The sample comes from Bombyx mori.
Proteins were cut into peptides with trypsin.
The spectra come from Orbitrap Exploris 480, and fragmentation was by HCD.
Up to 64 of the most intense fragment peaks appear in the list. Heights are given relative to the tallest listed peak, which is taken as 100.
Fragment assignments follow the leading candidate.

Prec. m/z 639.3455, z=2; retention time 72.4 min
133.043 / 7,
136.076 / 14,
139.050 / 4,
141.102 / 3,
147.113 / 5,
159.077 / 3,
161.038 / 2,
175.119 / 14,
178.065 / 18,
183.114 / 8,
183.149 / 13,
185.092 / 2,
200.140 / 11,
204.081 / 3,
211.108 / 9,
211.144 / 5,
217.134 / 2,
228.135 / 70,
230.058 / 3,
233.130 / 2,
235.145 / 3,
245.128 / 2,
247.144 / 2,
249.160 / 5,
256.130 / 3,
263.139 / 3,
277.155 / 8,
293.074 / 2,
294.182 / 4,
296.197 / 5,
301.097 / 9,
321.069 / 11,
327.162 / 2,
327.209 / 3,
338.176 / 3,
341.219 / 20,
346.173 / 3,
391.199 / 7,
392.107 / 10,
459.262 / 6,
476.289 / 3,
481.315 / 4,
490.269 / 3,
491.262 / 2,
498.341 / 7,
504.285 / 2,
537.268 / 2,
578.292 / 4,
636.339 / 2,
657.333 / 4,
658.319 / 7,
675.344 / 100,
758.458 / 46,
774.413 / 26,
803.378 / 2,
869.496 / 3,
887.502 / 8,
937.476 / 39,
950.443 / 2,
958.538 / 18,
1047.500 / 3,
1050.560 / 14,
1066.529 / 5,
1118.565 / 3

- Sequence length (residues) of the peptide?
  The peptide is 12 residues long.

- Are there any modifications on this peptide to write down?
  No, there is none to report.

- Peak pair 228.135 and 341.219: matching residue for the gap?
  Peak-to-peak difference 113.084; matches leucine or isoleucine (L/I), residue mass 113.084.

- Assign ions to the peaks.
  y1 +R (175.12); y5 (491.26); y6 +S (578.29); y7 +P (675.34); y7^2 (338.18); y8 +V (774.41); y9 +Y (937.48); y10 +I (1050.56); b2 +LN (228.14); b3 +I (341.22); b4 +Y (504.29); y2-NH3 (245.13); y7-H2O (657.33); y7-NH3 (658.32); b2-NH3 (211.11); a2 (200.14); a4 (476.29); internal SA (159.08); internal PS (185.09); internal YV-CO (235.15); internal IY-CO (249.16); internal PSA (256.13); internal YV (263.14); internal IY (277.16); internal NIY (391.20); internal NIYV (490.27); Y immonium (136.08)

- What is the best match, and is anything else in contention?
  LNIYVPSAASSR
P(correct): 99%
Likely also present: C(+57.02)C(+57.02)AEPYPLLR (2+), giving b2 (321.07); b3 (392.11); y4 (498.34); y6 (758.46); y7 (887.50); y8 (958.54); y9 (1118.57)